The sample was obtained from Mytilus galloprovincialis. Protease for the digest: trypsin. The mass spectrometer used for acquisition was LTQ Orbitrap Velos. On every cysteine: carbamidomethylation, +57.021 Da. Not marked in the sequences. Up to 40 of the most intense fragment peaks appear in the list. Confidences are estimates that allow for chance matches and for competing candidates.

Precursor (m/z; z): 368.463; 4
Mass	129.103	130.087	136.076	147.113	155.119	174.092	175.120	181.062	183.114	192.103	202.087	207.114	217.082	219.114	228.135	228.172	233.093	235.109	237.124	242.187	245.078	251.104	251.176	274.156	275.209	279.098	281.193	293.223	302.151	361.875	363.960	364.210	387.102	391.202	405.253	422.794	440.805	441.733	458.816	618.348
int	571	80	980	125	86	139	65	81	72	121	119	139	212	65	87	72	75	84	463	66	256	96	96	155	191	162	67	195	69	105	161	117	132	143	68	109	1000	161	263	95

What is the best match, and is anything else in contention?
LKYALTYDEVKK
Confidence: 0.99

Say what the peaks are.
129.103: y1-H2O
130.087: y1-NH3
136.076: immonium Y
147.113: y1
242.187: b2
275.209: y2
363.960: prec-H2O 4+
364.210: prec-H2O 4+ isotope
405.253: b3
441.733: y7 2+
618.348: y5

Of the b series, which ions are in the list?
b2 and b3.

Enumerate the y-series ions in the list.
y1, y2, y5 and y7.

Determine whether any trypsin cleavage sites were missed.
The missed-cleavage count is 2, with no cut after K2 and K11.